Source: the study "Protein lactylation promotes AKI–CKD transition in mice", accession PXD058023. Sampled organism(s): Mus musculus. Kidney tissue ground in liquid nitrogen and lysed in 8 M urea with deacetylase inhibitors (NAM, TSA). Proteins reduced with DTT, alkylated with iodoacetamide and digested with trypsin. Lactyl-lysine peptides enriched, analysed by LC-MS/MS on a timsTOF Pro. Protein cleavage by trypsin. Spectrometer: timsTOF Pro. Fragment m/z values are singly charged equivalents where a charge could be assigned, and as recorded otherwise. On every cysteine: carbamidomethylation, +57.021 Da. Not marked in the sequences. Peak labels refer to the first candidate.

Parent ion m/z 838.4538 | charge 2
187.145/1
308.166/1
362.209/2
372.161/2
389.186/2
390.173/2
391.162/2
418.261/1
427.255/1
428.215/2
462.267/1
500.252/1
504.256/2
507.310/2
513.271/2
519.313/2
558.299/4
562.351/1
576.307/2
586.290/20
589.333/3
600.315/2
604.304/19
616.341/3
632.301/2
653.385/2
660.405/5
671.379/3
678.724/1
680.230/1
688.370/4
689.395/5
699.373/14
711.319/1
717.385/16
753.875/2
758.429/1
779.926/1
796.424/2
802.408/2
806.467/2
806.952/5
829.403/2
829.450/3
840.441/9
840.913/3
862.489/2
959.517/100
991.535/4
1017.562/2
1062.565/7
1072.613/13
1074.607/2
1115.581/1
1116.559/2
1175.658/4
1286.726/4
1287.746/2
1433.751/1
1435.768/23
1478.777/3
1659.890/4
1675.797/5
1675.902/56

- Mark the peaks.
  462.267 -> y(4)+; 660.405 -> y(6)+ +VV; 959.517 -> y(9)+ +PSD; 1072.613 -> y(10)+ +L; 1286.726 -> y(11)+ +K(+86.04); 1433.751 -> y(12)+ +M(+15.99); 390.173 -> b(3)+ +ELM(+15.99); 604.304 -> b(4)+ +K(+86.04); 717.385 -> b(5)+ +L; 1115.581 -> b(9)+; 372.161 -> b(3)-H2O+; 586.290 -> b(4)-H2O+; 653.385 -> b(5)-CH4SO+; 699.373 -> b(5)-H2O+; 796.424 -> b(6)-H2O+; 576.307 -> a(4)+; 689.395 -> a(5)+; 829.450 -> precursor-H2O++; 1675.902 -> precursor+

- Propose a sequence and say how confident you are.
  1) ELM(+15.99)K(+86.04)LPSDVVTSVR | 90%

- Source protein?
  Ornithine aminotransferase, mitochondrial (Oat, P29758), residues 359 to 372.